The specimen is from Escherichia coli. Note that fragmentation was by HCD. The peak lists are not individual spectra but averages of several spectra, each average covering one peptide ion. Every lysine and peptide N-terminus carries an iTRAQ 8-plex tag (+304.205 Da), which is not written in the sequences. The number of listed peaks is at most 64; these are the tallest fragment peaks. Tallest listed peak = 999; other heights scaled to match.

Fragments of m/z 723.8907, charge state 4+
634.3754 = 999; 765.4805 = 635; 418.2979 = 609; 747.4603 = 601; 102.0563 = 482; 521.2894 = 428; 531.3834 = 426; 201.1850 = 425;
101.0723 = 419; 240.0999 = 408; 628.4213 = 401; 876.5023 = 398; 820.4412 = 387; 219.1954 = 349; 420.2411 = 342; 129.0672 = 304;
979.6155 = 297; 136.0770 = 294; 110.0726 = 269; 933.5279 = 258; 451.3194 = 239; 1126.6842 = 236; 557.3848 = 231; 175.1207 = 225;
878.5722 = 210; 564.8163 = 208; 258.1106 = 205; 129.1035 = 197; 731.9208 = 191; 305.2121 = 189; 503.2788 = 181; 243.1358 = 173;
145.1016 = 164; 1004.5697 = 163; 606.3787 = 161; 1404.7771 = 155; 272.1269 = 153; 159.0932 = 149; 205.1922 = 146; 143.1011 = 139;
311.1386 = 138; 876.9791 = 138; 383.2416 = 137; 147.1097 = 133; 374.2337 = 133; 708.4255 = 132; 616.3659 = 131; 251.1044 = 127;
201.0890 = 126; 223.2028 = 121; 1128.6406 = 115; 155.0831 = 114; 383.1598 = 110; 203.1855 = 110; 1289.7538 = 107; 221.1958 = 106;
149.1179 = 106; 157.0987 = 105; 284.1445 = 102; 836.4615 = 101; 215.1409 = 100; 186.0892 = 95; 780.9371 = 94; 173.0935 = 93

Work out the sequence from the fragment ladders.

The neutral mass of the precursor (m/z 723.8907, 4+) is 2891.534 Da.

y series, C-terminal end first, starting from the mass of water plus a proton (19.018):
y1 175.1207: +156.1029 = R
y? 557.3848: +382.2641 = an unassigned stretch
y? 628.4213: +71.0365 = A
y? 765.4805: +137.0592 = H
y? 878.5722: +113.0917 = L/I
y? 979.6155: +101.0433 = T
y? 1126.6842: +147.0687 = F
y? 1289.7538: +163.0696 = Y
y? 1404.7771: +115.0233 = D
The gap from the last y ion to the whole peptide (MH+) is 1487.76, which corresponds to an unassigned stretch

Here is the b series, read from the N-terminus and starting from a proton (1.007):
b1 420.2411: +419.2338 = D with the terminal +304.21
b2 521.2894: +101.0483 = T
b3 634.3754: +113.0860 = L/I
b4 747.4603: +113.0849 = L/I
b5 876.5023: +129.0420 = E
b6 1004.5697: +128.0674 = Q

Given the precursor mass, the b ion at 1004.5697 and the y ion at 1404.7771 break bonds that are 484.20 apart: an unassigned stretch

Sequence with mass gaps: DTLLEQ(484.20 Da)DYFTLHA(382.2641 Da)R. Each L may be isoleucine.

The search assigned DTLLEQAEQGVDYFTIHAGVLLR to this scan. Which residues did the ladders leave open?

484.20 Da is AEQGV, whose residues add up to 484.228.
382.2641 Da is GVLL, whose residues add up to 382.258.
Whole peptide: calculated 2891.534 Da, measured 2891.534.

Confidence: 99%
Explained peaks: 175.1207 y1; 557.3848 y5; 628.4213 y6; 765.4805 y7; 383.2416 y7^2; 878.5722 y8; 979.6155 y9; 1126.6842 y10; 1289.7538 y11; 1404.7771 y12; 780.9371 y14^2; 420.2411 b1; 521.2894 b2; 634.3754 b3; 747.4603 b4; 876.5023 b5; 1004.5697 b6; 836.4615 y15-NH3^2; 503.2788 b2-H2O; 616.3659 b3-H2O; 606.3787 a3; 129.0672 int(AG); 129.1035 int(GV-CO); 157.0987 int(GV); 173.0935 int(AE-CO); 186.0892 int(QG); 201.0890 int(AE); 215.1409 int(TL); 240.0999 int(EQ-H2O); 243.1358 int(LE); 258.1106 int(EQ); 272.1269 int(GVD); 311.1386 int(YF); 101.0723 imm Q; 102.0563 imm E; 110.0726 imm H; 136.0770 imm Y; 305.2121 tag ion